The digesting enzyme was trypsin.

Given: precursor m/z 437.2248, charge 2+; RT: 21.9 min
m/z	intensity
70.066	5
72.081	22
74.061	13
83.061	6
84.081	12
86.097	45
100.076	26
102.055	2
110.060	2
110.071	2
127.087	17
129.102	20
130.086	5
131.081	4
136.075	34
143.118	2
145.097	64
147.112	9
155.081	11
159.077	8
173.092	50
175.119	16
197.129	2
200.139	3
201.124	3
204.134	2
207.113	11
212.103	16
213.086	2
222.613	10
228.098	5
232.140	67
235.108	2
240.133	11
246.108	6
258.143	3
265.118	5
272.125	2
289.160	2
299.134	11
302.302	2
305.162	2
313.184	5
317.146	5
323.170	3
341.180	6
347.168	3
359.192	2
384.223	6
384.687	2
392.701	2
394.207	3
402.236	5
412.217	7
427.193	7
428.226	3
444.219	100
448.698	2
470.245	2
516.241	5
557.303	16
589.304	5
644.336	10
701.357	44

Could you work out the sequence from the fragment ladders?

For the precursor at m/z 437.2248 in charge state 2+, the neutral mass is 872.435 Da.

Starting from water plus a proton (19.018), the y series reads from the C-terminus:
y1 175.119: +156.101 = R
y2 232.140: +57.021 = G
y3 347.168: +115.028 = D
y4 444.219: +97.051 = P
y5 557.303: +113.084 = L/I
y6 644.336: +87.033 = S
y7 701.357: +57.021 = G
The gap from the last y ion to the whole peptide (MH+) is 172.09, which corresponds to a gap consistent with A + T

The b ladder begins at 1.007 (a proton) and is read from the N-terminus:
b2 173.092: +172.085 = a gap consistent with A + T
b4 317.146: +144.054 = a gap consistent with G + S

The steps fix [172.085]GSLPDGR, where a mass stands for residues that they leave open. L stands for leucine or isoleucine, which have the same mass.

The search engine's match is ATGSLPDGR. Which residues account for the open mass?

Gap 172.085 -> AT (172.085)
Whole peptide: calculated 872.435 Da, measured 872.435.

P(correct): 99%
What each peak is:
y1+ 175.119
y2+ 232.140
y3+ 347.168
y4+ 444.219
y4++ 222.613
y5+ 557.303
y6+ 644.336
y7+ 701.357
b2+ 173.092
b4+ 317.146
y4-NH3+ 427.193
y8-H2O++ 392.701
b2-H2O+ 155.081
b3-H2O+ 212.103
b4-H2O+ 299.134
b5-H2O+ 412.217
a2+ 145.097
int(TG-CO) 131.081
int(TG) 159.077
int(SL) 201.124
int(PD) 213.086
int(TGS-H2O) 228.098
int(GSL-H2O) 240.133
int(TGS) 246.108
int(GSL) 258.143
int(TGSL) 359.192
immonium P 70.066
immonium T 74.061
immonium L/I 86.097